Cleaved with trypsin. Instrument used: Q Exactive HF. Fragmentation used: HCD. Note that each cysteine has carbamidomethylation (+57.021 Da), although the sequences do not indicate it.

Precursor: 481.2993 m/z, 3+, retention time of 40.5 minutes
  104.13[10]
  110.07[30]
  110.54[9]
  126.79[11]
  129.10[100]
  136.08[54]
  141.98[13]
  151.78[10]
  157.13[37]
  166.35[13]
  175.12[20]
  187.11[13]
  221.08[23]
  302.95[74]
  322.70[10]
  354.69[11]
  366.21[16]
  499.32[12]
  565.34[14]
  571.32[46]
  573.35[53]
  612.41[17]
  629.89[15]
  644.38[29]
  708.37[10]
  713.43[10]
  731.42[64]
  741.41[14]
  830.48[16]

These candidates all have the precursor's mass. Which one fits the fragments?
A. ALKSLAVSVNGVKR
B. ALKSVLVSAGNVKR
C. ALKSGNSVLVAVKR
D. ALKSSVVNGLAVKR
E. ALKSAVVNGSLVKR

Answer: B

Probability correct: 99%
Ion assignments: 157.13 [a2], 175.12 [y1], 322.70 [y6++], 366.21 [y7++], 499.32 [b5], 565.34 [y11++], 573.35 [y5], 612.41 [b6], 644.38 [y6], 731.42 [y7], 830.48 [y8]